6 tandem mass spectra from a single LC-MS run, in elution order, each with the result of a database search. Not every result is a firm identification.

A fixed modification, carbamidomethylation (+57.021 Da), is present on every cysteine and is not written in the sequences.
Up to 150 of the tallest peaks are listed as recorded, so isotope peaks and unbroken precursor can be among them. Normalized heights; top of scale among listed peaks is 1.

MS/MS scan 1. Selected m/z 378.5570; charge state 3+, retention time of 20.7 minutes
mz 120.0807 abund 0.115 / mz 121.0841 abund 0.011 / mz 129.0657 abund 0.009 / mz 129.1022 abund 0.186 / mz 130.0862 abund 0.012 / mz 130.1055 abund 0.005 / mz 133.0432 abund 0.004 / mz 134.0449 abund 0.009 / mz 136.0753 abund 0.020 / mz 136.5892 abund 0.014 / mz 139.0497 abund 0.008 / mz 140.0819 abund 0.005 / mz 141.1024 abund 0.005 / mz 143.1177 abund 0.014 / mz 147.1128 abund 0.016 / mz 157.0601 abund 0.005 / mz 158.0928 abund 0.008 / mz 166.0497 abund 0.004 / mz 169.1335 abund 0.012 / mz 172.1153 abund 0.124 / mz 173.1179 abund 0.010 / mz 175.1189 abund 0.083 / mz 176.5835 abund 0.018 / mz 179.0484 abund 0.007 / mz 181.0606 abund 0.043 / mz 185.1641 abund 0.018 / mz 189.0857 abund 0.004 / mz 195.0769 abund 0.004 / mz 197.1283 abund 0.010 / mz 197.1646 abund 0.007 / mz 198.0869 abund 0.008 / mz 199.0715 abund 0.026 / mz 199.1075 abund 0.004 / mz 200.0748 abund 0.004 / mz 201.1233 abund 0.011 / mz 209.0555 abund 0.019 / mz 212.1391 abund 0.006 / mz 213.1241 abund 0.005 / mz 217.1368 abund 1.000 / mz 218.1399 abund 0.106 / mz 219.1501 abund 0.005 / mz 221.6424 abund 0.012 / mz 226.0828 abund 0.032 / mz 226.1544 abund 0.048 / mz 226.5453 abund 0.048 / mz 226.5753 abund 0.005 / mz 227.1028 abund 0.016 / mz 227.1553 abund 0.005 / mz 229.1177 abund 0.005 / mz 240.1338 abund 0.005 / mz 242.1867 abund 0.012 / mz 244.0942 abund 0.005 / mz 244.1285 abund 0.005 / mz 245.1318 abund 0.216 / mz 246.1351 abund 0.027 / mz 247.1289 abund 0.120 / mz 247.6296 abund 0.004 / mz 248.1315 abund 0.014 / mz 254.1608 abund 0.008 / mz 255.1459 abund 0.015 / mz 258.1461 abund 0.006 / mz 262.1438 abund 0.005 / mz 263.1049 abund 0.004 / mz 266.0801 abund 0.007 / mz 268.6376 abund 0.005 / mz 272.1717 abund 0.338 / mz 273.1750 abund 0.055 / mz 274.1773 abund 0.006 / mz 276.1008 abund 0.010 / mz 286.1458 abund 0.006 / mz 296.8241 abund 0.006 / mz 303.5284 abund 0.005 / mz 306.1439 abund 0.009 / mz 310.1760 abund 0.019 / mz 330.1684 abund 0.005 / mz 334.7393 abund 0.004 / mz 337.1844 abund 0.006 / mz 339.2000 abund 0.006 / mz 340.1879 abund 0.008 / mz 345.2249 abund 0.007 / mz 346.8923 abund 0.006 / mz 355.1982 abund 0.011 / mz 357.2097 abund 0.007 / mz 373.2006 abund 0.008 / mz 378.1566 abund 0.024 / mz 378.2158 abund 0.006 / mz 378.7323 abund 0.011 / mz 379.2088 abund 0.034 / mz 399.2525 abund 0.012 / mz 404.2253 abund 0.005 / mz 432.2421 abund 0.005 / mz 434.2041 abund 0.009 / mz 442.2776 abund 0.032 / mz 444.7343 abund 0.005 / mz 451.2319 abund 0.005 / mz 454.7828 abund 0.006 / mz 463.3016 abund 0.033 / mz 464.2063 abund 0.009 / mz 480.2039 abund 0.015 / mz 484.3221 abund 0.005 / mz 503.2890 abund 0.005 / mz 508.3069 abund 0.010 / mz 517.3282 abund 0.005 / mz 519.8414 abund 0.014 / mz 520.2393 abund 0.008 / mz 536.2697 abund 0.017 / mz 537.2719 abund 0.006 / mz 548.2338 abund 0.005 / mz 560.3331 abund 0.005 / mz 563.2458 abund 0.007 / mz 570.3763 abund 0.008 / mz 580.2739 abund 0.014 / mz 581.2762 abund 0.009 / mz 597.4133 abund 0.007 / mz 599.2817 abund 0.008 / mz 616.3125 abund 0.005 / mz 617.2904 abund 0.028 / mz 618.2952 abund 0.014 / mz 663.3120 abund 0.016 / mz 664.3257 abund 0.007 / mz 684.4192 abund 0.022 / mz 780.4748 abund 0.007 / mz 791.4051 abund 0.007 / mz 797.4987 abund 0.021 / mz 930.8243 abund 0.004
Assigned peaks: 147.11 y1 +K | 310.18 y2 +Y | 536.27 y4 +PE | 268.64 y4(2+) | 503.29 y8(2+) | 244.13 b2 +KD | 357.21 b3 +L | 129.10 y1-18 | 130.09 y1-17 | 227.10 b2-17 | 339.20 b3-18 | 340.19 b3-17 | 136.08 immonium Y | 130.11 y1-18 M+1 | 537.27 y4 M+1
Top candidate: KDLLKPEYK (0.60)

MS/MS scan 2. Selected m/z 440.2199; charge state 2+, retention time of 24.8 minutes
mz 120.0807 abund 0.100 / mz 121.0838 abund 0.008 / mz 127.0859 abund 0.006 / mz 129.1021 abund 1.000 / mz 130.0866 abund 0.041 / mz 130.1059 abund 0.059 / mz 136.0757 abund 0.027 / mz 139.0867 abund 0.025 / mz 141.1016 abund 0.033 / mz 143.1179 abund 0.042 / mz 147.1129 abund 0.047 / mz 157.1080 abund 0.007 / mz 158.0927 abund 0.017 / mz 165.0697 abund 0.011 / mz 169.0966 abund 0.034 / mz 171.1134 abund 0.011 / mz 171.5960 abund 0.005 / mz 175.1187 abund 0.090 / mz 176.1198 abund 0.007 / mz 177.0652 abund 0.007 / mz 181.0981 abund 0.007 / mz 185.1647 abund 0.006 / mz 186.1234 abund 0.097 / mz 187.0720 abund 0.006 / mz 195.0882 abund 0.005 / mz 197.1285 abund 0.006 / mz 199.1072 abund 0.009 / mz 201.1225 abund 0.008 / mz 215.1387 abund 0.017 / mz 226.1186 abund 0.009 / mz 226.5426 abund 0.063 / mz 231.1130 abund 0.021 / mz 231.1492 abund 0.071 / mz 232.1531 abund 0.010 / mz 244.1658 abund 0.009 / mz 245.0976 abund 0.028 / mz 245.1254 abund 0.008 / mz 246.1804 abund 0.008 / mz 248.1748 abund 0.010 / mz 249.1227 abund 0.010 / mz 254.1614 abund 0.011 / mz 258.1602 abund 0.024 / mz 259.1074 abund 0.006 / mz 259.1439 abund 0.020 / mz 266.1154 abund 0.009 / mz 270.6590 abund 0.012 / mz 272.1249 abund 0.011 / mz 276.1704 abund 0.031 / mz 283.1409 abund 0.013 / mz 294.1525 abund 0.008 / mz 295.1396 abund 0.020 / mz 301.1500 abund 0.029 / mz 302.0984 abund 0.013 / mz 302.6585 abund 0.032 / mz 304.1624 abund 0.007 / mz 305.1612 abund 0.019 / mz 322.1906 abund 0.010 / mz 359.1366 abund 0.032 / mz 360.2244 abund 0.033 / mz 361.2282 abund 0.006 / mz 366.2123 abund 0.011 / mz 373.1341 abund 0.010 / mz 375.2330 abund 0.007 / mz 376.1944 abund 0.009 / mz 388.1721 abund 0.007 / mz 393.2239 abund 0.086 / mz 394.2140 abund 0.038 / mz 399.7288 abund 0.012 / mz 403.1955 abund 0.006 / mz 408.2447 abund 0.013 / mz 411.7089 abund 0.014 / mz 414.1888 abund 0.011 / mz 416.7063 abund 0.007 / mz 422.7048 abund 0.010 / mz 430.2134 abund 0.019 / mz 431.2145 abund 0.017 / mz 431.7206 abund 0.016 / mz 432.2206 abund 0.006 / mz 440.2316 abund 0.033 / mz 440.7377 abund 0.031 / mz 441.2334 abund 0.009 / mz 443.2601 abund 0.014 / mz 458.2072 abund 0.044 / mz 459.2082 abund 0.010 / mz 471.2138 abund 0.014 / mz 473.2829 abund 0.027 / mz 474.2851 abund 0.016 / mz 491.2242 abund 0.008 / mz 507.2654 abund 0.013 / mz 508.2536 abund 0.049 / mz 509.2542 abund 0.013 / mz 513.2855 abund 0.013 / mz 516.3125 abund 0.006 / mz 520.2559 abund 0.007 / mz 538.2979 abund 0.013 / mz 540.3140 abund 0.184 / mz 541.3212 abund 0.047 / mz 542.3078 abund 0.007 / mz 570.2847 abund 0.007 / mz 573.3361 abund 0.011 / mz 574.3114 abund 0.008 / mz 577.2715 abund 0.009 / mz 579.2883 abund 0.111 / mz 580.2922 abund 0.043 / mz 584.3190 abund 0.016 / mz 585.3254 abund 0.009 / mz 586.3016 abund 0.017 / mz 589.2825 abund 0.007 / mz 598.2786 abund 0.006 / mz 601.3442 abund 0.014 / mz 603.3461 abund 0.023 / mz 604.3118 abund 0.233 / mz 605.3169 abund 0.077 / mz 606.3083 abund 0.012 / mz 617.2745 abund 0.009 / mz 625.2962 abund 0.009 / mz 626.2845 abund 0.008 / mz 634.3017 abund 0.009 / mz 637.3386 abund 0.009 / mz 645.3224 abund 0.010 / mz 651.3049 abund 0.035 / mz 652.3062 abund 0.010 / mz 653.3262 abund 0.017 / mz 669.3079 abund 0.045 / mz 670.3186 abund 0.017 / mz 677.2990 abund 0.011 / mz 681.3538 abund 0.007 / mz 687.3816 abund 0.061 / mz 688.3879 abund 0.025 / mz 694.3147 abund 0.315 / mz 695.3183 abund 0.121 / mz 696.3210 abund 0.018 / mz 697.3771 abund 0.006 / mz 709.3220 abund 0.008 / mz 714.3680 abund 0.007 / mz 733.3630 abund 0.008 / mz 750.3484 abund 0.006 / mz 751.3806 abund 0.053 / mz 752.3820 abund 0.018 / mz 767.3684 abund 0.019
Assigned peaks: 175.12 y1 +R | 322.19 y2 +F | 393.22 y3 +A | 508.25 y4 +D | 579.29 y5 +A | 694.31 y6 +D | 411.71 y7(2+) +K | 186.12 b2 +GK | 301.15 b3 +D | 157.11 y1-18 | 158.09 y1-17 | 305.16 y2-17 | 376.19 y3-17 | 491.22 y4-17 | 403.20 y7-17(2+) | 169.10 b2-17 | 283.14 b3-18 | 302.10 internal DAD | 373.13 internal DADA | 120.08 immonium F | 121.08 immonium F M+1 | 176.12 y1 M+1 | 509.25 y4 M+1 | 580.29 y5 M+1 | 695.32 y6 M+1 | 696.32 y6 M+2
Top candidate: GKDADAFR (0.99)

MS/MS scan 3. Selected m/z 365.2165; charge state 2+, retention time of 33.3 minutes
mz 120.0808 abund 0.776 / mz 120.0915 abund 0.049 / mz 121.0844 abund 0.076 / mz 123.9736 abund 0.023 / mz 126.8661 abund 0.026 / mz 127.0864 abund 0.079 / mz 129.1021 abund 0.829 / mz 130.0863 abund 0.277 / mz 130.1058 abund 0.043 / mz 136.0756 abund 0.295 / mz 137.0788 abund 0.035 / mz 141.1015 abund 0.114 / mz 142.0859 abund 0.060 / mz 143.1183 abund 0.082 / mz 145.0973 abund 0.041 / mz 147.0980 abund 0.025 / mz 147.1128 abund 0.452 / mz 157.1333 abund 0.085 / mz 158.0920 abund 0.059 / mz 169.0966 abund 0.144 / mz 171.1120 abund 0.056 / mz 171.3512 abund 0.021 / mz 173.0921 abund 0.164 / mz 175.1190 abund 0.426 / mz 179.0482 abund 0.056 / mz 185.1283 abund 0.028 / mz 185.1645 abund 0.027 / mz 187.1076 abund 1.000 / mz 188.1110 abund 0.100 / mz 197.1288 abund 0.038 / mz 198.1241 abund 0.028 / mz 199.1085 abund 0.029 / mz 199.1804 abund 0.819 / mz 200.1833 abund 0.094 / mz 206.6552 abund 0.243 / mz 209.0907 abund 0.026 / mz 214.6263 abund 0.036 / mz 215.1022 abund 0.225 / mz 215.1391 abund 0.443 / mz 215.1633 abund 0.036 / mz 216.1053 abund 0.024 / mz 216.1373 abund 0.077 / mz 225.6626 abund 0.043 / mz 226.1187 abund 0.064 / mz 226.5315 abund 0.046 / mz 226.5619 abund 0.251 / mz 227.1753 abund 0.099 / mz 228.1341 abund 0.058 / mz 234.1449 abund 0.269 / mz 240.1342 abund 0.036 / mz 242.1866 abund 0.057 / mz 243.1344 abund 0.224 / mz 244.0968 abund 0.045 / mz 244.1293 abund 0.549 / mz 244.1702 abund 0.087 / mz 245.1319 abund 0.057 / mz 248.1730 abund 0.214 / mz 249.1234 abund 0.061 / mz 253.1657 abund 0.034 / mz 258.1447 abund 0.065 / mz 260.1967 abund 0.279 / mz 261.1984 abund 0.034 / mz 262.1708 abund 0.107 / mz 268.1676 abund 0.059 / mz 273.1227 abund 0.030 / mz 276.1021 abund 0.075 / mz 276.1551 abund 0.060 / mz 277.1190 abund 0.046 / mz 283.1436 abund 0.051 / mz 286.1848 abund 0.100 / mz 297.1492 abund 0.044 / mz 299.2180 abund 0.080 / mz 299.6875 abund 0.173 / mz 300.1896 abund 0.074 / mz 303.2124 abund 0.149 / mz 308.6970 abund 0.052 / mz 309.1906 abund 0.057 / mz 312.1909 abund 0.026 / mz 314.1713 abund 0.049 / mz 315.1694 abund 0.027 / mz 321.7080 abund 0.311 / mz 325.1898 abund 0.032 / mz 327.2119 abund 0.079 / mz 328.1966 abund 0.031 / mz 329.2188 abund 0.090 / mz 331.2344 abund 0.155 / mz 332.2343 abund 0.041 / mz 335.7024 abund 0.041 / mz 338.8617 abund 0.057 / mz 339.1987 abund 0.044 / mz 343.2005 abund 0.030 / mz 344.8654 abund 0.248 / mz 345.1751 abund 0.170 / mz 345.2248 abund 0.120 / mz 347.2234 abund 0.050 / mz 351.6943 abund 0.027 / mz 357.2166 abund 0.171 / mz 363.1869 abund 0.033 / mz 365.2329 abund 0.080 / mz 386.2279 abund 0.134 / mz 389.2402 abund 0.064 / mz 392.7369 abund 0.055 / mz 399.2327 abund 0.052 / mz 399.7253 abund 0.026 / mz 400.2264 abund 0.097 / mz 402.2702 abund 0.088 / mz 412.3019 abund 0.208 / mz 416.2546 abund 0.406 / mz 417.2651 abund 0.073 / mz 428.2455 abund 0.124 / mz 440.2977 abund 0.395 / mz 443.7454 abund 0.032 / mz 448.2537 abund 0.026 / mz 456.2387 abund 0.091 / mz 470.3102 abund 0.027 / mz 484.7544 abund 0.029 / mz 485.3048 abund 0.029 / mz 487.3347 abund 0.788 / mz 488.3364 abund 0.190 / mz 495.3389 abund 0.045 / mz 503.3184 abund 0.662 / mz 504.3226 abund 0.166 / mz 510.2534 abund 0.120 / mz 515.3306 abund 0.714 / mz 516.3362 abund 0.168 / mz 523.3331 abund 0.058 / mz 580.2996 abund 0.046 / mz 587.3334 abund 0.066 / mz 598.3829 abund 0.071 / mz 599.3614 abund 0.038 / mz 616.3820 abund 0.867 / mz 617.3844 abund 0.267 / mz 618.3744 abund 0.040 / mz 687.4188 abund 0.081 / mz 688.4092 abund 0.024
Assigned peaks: -
Top candidate: unknown

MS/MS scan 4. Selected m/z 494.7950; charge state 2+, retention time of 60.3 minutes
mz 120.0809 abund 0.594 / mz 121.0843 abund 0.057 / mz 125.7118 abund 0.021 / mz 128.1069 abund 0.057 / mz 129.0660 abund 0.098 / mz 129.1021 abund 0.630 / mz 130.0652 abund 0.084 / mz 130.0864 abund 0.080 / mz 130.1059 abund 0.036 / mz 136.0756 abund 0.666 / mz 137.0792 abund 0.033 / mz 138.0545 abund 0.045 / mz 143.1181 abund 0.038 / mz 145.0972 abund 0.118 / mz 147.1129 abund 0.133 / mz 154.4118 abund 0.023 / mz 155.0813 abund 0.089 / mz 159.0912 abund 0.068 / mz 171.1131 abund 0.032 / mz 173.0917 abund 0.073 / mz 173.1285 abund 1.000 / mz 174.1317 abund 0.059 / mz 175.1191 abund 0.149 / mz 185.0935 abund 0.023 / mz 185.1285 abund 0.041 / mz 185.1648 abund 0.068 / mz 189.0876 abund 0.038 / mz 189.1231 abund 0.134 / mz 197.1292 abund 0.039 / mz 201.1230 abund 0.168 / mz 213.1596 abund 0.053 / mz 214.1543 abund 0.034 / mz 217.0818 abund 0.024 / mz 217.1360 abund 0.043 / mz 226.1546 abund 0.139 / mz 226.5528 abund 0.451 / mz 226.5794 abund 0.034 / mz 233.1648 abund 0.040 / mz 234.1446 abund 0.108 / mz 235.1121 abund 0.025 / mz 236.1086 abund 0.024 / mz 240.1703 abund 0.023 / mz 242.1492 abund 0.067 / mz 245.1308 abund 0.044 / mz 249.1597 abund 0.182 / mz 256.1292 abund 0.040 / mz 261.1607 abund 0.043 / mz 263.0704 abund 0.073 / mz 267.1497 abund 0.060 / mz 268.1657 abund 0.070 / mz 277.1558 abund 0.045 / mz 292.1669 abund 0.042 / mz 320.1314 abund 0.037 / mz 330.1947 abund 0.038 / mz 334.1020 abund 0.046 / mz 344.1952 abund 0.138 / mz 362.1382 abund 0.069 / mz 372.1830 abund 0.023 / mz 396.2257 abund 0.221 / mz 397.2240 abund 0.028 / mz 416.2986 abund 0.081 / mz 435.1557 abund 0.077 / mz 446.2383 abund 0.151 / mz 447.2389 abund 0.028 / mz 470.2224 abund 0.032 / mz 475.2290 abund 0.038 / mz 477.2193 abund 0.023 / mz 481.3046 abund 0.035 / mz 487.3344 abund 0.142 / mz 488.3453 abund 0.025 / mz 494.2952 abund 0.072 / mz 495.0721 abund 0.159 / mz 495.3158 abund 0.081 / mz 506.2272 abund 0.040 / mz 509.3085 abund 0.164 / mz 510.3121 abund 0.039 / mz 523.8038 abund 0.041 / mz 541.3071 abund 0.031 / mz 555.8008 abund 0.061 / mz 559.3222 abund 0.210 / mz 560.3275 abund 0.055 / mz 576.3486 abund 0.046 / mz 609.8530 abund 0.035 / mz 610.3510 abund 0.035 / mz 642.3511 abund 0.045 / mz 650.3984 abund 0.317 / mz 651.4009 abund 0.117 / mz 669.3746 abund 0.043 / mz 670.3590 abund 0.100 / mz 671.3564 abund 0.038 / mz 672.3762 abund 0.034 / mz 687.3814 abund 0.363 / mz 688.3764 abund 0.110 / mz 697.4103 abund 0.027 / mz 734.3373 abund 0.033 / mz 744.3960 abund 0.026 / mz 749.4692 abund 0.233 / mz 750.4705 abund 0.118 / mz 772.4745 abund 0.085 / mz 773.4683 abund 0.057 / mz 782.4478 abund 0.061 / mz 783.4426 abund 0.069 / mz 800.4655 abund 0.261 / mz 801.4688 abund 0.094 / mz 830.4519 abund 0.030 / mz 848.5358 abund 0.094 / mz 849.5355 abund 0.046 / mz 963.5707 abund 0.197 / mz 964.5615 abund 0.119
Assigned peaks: 189.12 y2 +VA | 292.17 b2 +KY | 446.24 b4 +PG | 559.32 b5 +I | 687.38 b6 +Q | 344.20 b6(2+) | 800.47 b7 +L | 171.11 y2-18 | 541.31 b5-18 | 669.37 b6-18 | 670.36 b6-17 | 782.45 b7-18 | 783.44 b7-17 | 772.47 a7 | 268.17 internal PGI | 396.23 internal PGIQ | 509.31 internal PGIQL | 136.08 immonium Y | 137.08 immonium Y M+1 | 447.24 b4 M+1 | 510.31 internal PGIQL M+1 | 560.33 b5 M+1 | 671.36 b6-17 M+1 | 801.47 b7 M+1
Top candidate: KYPGIQLVA (0.95)

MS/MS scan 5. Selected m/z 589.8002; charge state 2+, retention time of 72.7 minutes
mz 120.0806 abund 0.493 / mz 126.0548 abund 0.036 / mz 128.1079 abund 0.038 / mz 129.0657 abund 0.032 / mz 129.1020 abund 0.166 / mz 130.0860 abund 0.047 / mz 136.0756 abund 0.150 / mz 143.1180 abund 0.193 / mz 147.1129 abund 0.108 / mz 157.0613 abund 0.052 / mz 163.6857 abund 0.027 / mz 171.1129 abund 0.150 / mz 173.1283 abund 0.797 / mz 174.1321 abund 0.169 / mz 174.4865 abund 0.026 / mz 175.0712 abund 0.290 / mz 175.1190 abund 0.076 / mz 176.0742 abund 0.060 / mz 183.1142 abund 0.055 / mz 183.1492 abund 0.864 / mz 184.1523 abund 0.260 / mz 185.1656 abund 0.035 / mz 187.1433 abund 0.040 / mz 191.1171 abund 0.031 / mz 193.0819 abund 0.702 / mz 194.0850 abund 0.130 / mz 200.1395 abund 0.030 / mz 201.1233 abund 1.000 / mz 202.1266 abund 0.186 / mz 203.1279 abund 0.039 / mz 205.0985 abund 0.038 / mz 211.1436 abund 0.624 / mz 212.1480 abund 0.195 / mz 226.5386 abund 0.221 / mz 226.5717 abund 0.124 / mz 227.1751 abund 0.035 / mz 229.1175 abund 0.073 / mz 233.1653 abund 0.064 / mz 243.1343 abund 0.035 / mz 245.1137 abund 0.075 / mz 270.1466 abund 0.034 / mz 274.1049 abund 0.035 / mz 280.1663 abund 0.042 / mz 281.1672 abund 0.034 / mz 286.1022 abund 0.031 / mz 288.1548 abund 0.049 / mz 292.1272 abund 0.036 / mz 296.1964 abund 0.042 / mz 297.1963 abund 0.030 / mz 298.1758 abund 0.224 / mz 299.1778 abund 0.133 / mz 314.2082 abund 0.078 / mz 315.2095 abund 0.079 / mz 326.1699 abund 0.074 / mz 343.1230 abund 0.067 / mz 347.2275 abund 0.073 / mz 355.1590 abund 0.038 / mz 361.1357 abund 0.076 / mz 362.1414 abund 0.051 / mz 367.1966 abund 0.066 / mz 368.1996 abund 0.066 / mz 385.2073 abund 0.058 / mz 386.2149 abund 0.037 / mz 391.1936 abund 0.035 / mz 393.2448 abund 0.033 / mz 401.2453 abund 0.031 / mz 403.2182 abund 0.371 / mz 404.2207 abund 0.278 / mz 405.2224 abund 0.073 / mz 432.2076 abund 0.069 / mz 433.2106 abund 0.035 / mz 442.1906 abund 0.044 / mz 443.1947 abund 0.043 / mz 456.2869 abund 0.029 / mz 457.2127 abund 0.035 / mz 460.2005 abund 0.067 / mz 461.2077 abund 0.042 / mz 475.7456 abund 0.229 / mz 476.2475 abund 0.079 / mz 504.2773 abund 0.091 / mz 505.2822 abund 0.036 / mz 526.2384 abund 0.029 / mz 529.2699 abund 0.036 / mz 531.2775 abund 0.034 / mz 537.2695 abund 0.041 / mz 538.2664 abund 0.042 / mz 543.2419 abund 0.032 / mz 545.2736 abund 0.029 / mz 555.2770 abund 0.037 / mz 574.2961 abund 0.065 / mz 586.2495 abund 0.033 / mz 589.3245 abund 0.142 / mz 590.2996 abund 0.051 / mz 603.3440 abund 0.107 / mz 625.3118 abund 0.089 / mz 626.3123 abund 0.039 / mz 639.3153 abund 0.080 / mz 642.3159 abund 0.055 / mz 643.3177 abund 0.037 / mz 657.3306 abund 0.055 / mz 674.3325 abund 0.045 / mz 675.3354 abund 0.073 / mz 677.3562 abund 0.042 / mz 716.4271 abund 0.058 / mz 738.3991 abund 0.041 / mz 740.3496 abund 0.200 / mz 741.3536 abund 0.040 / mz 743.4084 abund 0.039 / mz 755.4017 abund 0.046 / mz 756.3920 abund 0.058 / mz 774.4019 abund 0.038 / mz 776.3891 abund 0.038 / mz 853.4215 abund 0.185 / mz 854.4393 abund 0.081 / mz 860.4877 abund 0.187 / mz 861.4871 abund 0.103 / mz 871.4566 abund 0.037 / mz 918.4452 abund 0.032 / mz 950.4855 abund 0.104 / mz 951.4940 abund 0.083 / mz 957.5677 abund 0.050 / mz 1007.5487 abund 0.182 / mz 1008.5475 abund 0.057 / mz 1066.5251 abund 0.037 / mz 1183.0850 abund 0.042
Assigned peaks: 147.11 y1 +K | 347.23 y3 +SL | 625.31 y5 +YD | 740.35 y6 +D | 853.42 y7 +L | 950.49 y8 +P | 475.75 y8(2+) | 229.12 b2 +DL | 326.17 b3 +P | 129.10 y1-18 | 130.09 y1-17 | 201.12 a2 | 298.18 a3 | 136.08 immonium Y | 202.13 a2 M+1 | 203.13 a2 M+2 | 476.25 y8(2+) M+1 | 626.31 y5 M+1 | 741.35 y6 M+1 | 951.49 y8 M+1
Top candidate: DLPLDYDSLK (0.85)

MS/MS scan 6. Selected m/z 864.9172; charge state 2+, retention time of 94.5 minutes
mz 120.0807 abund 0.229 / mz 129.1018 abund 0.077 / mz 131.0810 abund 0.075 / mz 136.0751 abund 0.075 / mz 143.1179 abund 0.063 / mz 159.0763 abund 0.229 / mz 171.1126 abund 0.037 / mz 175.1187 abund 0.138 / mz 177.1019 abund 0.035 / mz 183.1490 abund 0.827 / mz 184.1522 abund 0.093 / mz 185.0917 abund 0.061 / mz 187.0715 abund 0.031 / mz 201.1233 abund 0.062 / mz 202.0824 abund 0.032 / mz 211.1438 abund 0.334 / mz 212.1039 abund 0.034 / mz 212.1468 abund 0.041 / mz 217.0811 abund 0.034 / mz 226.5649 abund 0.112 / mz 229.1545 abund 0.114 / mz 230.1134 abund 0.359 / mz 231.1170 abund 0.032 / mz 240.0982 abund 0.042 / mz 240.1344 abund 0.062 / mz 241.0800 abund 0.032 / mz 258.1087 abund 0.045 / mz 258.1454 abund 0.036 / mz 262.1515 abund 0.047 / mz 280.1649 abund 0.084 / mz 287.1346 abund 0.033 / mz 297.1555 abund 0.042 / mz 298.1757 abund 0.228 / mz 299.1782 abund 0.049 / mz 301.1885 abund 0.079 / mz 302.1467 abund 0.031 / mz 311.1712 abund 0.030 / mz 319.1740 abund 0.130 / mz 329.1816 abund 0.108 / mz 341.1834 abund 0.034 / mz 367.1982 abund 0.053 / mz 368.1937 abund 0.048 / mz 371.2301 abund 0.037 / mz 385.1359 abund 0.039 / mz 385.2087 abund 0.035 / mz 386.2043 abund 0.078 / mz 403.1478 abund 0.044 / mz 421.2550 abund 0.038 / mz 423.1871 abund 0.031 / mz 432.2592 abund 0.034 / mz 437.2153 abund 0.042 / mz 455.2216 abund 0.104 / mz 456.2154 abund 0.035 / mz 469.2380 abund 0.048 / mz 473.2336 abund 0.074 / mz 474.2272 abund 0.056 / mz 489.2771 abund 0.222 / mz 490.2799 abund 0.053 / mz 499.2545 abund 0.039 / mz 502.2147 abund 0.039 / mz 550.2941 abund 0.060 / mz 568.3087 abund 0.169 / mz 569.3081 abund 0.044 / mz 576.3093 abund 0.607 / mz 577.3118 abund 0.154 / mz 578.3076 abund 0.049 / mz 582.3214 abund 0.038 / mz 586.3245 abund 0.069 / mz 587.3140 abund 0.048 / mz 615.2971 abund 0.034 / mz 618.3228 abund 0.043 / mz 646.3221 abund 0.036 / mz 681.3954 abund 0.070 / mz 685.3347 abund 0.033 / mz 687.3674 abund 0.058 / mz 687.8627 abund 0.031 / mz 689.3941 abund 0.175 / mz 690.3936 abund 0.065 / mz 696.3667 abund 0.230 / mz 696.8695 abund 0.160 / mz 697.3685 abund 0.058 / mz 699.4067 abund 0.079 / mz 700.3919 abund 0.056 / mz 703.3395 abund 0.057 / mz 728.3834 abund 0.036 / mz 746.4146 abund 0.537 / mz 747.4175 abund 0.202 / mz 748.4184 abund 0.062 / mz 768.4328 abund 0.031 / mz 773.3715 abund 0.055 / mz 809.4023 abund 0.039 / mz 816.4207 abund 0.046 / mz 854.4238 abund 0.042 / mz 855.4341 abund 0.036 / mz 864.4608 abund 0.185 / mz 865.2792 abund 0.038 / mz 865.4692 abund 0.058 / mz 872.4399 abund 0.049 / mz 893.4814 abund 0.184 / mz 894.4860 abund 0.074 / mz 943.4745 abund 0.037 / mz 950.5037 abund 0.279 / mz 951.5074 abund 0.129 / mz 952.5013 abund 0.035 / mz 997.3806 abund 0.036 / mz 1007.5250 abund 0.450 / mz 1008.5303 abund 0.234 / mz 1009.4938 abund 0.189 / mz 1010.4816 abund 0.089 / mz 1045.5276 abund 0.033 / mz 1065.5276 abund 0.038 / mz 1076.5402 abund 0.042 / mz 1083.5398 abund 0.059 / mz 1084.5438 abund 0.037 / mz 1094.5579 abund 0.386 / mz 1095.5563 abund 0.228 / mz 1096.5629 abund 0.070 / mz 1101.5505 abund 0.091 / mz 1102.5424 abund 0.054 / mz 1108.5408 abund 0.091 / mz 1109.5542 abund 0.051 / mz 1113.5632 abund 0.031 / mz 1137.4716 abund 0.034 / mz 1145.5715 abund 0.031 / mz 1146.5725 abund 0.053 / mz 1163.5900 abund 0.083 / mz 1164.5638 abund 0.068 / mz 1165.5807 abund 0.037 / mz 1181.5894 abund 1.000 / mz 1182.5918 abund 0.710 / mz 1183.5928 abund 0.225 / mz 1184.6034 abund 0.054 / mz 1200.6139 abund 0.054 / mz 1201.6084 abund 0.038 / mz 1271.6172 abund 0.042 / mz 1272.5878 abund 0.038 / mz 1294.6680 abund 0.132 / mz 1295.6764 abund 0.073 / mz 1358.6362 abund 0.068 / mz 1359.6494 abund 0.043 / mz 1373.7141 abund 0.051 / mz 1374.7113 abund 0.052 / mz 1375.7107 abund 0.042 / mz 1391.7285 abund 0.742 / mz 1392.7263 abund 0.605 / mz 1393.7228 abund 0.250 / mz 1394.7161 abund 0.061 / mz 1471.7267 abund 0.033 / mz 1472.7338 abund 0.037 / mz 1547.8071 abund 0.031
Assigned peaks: 175.12 y1 +R | 421.26 y3 +FV | 809.40 y6 +LCD | 1009.49 y8 +AE | 1108.54 y9 +V | 1271.62 y10 +Y | 1358.64 y11 +S | 1471.73 y12 +L | 258.11 b2 +QE | 240.10 b2-18 | 241.08 b2-17 | 703.34 b6-17 | 773.37 b7-18 | 230.11 a2 | 120.08 immonium F | 136.08 immonium Y | 231.12 a2 M+1 | 1359.65 y11 M+1 | 1472.73 y12 M+1
Top candidate: QELSYVAELCDFVR (0.55)

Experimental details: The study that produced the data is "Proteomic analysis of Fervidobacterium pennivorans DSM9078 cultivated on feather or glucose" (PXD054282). Sample from Fervidobacterium pennivorans DSM 9078. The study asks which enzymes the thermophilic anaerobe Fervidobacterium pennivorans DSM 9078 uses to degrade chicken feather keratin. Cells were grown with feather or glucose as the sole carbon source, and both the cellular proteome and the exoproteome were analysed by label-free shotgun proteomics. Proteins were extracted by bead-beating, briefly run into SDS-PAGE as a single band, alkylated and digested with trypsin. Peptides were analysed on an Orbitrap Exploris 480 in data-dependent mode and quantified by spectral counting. Sample details: strain: DSM 9078; genome: CP003260. Proteins were subjected to digestion with trypsin. The data come from Orbitrap Exploris 480.